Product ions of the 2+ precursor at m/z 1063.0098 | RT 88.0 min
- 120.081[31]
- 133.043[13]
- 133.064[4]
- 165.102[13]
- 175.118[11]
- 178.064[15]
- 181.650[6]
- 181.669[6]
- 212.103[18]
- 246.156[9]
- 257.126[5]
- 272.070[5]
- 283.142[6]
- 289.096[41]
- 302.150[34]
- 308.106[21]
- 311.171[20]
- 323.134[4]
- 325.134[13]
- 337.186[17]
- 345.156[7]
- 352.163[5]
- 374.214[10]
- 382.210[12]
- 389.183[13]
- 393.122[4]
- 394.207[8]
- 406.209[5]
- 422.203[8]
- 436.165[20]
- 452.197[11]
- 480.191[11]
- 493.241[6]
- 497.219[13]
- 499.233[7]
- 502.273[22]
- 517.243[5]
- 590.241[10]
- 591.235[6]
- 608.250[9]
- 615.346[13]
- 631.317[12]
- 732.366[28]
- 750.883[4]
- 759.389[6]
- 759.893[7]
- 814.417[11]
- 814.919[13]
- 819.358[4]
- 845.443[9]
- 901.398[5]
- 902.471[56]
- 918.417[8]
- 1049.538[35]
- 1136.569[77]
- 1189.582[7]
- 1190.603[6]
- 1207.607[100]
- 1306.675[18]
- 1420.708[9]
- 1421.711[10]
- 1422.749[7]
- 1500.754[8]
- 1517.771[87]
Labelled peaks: y1 +R (175.118), y2 +A (246.156), y3 +Q (374.214), y4 +Q (502.273), y5 +E (631.317), y6 +T (732.366), y7 +L (845.443), y8 +G (902.471), y9 +F (1049.538), y10 +S (1136.569), y11 +A (1207.607), y12 +V (1306.675), y13 +N (1420.708), y14 +P (1517.771), y14²⁺ (759.389), b4 (480.191), b5 +Q (608.250), b8 +PNV (918.417), y14-NH3 (1500.754), y14-NH3²⁺ (750.883), y15-H2O²⁺ (814.417), b3-H2O (302.150), b5-H2O (590.241), a4 (452.197), internal PN (212.103), internal QQ (257.126), internal C[Carbamidomethyl]Q (289.096), internal FC[Carbamidomethyl] (308.106), internal PNV (311.171), internal PNVA (382.210), internal FC[Carbamidomethyl]Q (436.165), F immonium (120.081), C(cam) immonium (133.043), y14²⁺ 13C (759.893), y15-H2O²⁺ 13C (814.919), y13 13C (1421.711)
Top hit: ATFC[Carbamidomethyl]QPNVASFGLTEQQAR
Estimated confidence: 99%
Close rivals: none in contention
Modifications: carbamidomethylation on C4 | Molecular formula: C91H141N27O30S | Monoisotopic mass: 2124.0058 Da | Explained intensity: 79% | Backbone bonds with an ion: 15 of 18 | Species: Mycobacterium tuberculosis | Residues whose order the peaks leave open: A1-C4

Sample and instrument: Sample organism: Mycobacterium tuberculosis H37Rv. Protein digestion was performed with trypsin. Note that the instrument was Orbitrap Eclipse.